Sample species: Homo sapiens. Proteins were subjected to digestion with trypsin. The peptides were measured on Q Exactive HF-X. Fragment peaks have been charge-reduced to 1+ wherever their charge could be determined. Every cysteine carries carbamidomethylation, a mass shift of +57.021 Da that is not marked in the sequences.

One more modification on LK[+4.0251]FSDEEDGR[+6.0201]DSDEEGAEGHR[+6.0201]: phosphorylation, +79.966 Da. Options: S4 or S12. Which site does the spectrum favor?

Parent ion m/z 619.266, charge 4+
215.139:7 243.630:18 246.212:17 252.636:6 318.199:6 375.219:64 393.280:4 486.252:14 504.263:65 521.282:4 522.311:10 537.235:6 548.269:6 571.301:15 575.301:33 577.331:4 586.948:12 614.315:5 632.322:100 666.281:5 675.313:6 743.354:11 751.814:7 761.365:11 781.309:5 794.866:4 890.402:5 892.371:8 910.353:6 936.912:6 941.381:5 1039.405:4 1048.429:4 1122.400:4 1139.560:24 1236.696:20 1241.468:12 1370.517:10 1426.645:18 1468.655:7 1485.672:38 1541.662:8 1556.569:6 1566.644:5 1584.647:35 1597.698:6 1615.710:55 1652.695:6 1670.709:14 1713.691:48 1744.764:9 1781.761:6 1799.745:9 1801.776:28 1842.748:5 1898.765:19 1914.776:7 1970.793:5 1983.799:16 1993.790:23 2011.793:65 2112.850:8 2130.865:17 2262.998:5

The site that agrees with y13 at 1426.645, y15 at 1670.709 and y16 at 1799.745 is S4 and not S12. S4 is the site: LK[+4.0251]FS[+79.9663]DEEDGR[+6.0201]DSDEEGAEGHR[+6.0201].

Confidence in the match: secure
Fragment assignments:
| m/z | ion |
|---|---|
| 318.199 | y2 |
| 375.219 | y3 |
| 504.263 | y4 |
| 252.636 | y4++ |
| 575.301 | y5 |
| 632.322 | y6 |
| 761.365 | y7 |
| 890.402 | y8 |
| 1426.645 | y13 |
| 1541.662 | y14 |
| 1670.709 | y15 |
| 1799.745 | y16 |
| 1914.776 | y17 |
| 246.212 | b2 |
| 393.280 | b3 |
| 675.313 | b5 |
| 1048.429 | b8 |
| 1584.647 | b13 |
| 1713.691 | b14 |
| 1842.748 | b15 |
| 1970.793 | b17 |
| 486.252 | y4-H2O |
| 243.630 | y4-H2O++ |
| 614.315 | y6-H2O |
| 743.354 | y7-H2O |
| 1652.695 | y15-H2O |
| 1983.799 | y18-H3PO4 |
| 2130.865 | y19-H3PO4 |
| 2262.998 | y20-H3PO4 |
| 577.331 | b5-H3PO4 |
| 1566.644 | b13-H2O |
| 1615.710 | b14-H3PO4 |
| 1744.764 | b15-H3PO4 |
| 1801.776 | b16-H3PO4 |
| 941.381 | b16-H2O++ |
| 936.912 | b17-H3PO4++ |